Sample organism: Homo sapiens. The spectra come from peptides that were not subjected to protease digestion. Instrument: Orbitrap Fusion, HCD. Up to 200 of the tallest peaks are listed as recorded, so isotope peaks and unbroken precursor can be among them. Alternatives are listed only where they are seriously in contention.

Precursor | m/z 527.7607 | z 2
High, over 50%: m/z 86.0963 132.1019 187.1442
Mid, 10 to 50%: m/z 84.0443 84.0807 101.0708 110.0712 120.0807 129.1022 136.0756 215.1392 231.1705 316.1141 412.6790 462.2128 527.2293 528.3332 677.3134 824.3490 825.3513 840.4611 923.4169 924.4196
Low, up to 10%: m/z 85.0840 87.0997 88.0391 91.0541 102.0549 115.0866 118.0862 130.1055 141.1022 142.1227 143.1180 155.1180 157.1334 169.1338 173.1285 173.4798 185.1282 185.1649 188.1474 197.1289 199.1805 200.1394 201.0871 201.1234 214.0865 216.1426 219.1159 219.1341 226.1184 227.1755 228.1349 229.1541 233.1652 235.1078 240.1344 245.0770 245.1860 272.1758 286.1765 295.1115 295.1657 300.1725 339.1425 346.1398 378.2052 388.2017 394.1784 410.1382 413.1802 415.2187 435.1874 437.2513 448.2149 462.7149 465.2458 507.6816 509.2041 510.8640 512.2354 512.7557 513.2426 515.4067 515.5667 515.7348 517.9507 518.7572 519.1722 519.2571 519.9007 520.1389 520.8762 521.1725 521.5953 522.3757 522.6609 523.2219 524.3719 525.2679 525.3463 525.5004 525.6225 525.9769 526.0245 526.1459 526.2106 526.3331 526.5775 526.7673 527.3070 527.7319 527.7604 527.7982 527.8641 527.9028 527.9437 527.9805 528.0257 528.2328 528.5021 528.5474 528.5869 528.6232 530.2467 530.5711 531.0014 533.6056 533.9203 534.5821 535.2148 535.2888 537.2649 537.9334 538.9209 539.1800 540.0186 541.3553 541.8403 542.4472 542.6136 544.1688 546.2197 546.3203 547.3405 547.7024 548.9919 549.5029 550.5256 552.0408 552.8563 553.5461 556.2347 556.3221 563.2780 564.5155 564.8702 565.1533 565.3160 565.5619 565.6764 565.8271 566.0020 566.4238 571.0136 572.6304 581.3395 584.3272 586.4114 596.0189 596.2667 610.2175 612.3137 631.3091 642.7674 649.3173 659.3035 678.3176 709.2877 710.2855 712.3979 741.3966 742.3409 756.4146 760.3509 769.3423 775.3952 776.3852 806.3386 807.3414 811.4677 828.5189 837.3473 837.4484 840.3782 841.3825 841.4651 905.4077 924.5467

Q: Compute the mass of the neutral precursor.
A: Computed: 1053.507 Da. Method: (m/z − 1.00728) × 2.

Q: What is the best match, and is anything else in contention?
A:
- TLAEDFM[Oxidation]VI - almost certain, 99%

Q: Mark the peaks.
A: 86.0963 imm L/I; 187.1442 a2; 132.1019 y1; 824.3490 b7; 923.4169 b8; 215.1392 b2; 120.0807 imm F; 231.1705 y2; 924.4196 b8 isotope; 677.3134 b6; 825.3513 b7 isotope; 84.0443 imm E-H2O; 316.1141 internal AED; 905.4077 b8-H2O; 806.3386 b7-H2O; 659.3035 b6-H2O; 530.2467 b5; 840.3782 y7; 410.1382 internal DFM[Oxidation]; 157.1334 internal LA-CO; 286.1765 b3; 201.0871 internal AE; 776.3852 y7-CH4SO; 295.1115 internal FM[Oxidation]; 378.2052 y3; 518.7572 precursor-H2O^2+; 760.3509 b7-CH4SO; 185.1282 internal LA; 102.0549 imm E; 188.1474 a2 isotope; 527.7604 precursor^2+; 512.2354 b5-H2O; 841.3825 y7 isotope; 807.3414 b7-H2O isotope; 678.3176 b6 isotope; 769.3423 y6; 88.0391 imm D; 649.3173 a6; 216.1426 b2 isotope; 87.0997 imm L/I isotope; 539.1800 internal EDFM[Oxidation]; 245.0770 internal ED; 519.2571 precursor-H2O^2+ isotope; 415.2187 b4; 197.1289 b2-H2O; 513.2426 b5-H2O isotope; 509.2041 internal DFM[Oxidation]V; 394.1784 internal FM[Oxidation]V

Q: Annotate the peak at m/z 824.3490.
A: The ion b7 gives the peak at m/z 824.3490; it corresponds to the first 7 residues (TLAEDFM), charge 1+.

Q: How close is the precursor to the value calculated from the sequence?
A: Compared with the calculated m/z (527.7599), the error amounts to +1.5 ppm.